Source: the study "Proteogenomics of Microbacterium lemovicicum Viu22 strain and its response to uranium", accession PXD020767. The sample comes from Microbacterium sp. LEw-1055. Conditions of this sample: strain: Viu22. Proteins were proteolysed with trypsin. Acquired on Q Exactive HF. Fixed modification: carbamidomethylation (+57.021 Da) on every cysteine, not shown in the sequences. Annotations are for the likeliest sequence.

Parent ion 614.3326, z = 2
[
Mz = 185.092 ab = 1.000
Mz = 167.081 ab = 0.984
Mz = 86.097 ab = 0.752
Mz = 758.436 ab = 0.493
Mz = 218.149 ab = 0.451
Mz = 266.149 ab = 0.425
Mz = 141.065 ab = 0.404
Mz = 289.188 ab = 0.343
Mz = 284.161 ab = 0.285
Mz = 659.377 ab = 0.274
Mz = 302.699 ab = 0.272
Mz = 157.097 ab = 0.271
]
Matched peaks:
  218.15 y2+ +AK
  289.19 y3+ +A
  659.38 y7+
  758.44 y8+ +V
  266.15 internal PSV-H2O
  284.16 internal PSV
ID: ADPSVVEAAVAAK - strong, 90%
Molecular formula: C53H90N14O19
Matched intensity: 38%
Precursor neutral mass: 1226.651 Da
Order not fixed by the main ion series: A1-V5, E7-V10, A12-K13